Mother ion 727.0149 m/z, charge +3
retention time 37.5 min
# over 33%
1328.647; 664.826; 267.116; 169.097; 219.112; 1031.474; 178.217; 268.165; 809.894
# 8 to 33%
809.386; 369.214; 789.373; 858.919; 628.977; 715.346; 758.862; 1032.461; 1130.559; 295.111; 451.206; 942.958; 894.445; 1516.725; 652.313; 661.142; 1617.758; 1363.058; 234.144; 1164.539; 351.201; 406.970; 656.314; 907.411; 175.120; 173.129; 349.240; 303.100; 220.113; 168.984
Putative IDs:
  YMPAVTSTPTVNQHETSTSK - confident
PTMs: none
Chemical formula: C92H147N25O34S
Error: -1.6 ppm
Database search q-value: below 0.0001
Source protein: Pericentriolar material 1 protein (PCM1, Q15154)
Protein positions: 788-807
Taxon: Homo sapiens
Precursor neutral mass: 2178.023 Da
Fragment annotation: 169.097 = internal PA | 234.144 = y2+ | 267.116 = a2+ | 268.165 = internal PAV | 295.111 = b2+ | 369.214 = internal PAVT | 628.977 = y18+++ | 652.313 = y6+ | 656.314 = y12-NH3++ | 664.826 = y12++ | 715.346 = y13++ | 758.862 = y14++ | 789.373 = y7+ | 809.386 = y15++ | 809.894 = y15++ isotope | 858.919 = y16++ | 894.445 = y17++ | 942.958 = y18++ | 1031.474 = y9+ | 1130.559 = y10+ | 1328.647 = y12+ | 1516.725 = y14+ | 1617.758 = y15+

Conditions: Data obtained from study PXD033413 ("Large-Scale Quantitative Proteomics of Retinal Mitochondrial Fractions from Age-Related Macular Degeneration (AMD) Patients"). Source species: Homo sapiens. Sample conditions: material: retinal pigment epithelium, organelle-enriched fraction; clinical group: early AMD (Minnesota Grading System stage 2). Digest: trypsin. Tandem mass spectra were obtained on Orbitrap Fusion Lumos.